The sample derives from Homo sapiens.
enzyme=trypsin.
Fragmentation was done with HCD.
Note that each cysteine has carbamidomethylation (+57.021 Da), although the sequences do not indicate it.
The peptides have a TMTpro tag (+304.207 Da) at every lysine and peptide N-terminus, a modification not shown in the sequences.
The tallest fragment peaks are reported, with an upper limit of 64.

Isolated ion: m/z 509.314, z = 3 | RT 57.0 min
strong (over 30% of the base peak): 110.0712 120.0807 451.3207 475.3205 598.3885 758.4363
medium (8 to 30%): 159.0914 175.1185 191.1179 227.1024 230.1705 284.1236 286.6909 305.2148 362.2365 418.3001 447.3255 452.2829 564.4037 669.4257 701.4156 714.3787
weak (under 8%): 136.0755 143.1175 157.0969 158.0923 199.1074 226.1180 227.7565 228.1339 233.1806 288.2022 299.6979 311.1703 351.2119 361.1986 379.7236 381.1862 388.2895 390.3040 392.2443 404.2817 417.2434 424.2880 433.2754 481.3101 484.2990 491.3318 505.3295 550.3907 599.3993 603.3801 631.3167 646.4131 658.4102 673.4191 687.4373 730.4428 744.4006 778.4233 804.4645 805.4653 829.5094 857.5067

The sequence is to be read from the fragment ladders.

With m/z 509.314 and charge 3+, the precursor has a neutral mass of 1524.920 Da.

y series from the C-terminal end, starting value H2O + H+ (19.018):
y1 451.3207: +432.3029 = K(+304.21)
y2 598.3885: +147.0678 = F
y3 669.4257: +71.0372 = A
From: last y ion; to: whole peptide (MH+); difference: 856.50 = an unresolved gap

The b series is read from the N-terminus and starts from a proton (1.007):
b1 362.2365: +361.2292 = G with the terminal +304.21
b2 475.3205: +113.0840 = L/I
b4 701.4156: +226.0951 = a gap that could be E + P
b5 758.4363: +57.0207 = G
b6 857.5067: +99.0704 = V
MH+ minus water minus the last b ion: 650.41 = an unresolved gap

Putting the steps together: GL(226.0951 Da)GVAFK. This is not a full sequence. Each L may be isoleucine.

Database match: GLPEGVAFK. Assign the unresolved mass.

226.0951: PE, 226.095 by calculation
Its calculated mass is 1524.916 Da, and the precursor gives 1524.920.

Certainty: very high
Ion assignments:
451.3207 y1
598.3885 y2
299.6979 y2^2+
669.4257 y3
362.2365 b1
475.3205 b2
701.4156 b4
758.4363 b5
857.5067 b6
447.3255 a2
673.4191 a4
730.4428 a5
829.5094 a6
157.0969 internal GV
199.1074 internal PE-28
227.1024 internal PE
228.1339 internal GVA
284.1236 internal PEG
120.0807 Imm-F
305.2148 tag ion